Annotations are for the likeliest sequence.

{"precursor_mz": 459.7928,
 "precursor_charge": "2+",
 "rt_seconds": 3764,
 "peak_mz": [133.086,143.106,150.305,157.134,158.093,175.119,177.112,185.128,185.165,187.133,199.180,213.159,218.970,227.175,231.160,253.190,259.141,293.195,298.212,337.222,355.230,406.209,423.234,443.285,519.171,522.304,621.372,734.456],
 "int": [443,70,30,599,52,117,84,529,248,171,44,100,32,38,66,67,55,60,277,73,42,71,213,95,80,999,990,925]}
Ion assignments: a2 at 157.13 | y1-17 at 158.09 | y1 at 175.12 | b2 at 185.13 | internal LV-28 at 185.17 | internal LL-28 at 199.18 | internal LV at 213.16 | internal LL at 227.18 | y2-17 at 259.14 | b3 at 298.21 | y3-17 at 406.21 | y3 at 423.23 | y4 at 522.30 | y5 at 621.37 | y6 at 734.46
Proposed sequence: ALLVVFTR (almost certain, 99%)
Monoisotopic mass: 917.5698 Da | Explained intensity: 80% | Bonds covered: 5 of 7 | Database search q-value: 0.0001 | Protein's organism: Mus musculus | Precursor neutral mass: 917.571 Da | Order not shown by the fragments: A1-L2, F6-T7

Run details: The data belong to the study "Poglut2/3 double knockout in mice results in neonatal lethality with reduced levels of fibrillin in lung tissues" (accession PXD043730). Material from Mus musculus was analysed. Enzyme: trypsin. Peptides were fragmented with HCD and the spectra were recorded on Q Exactive.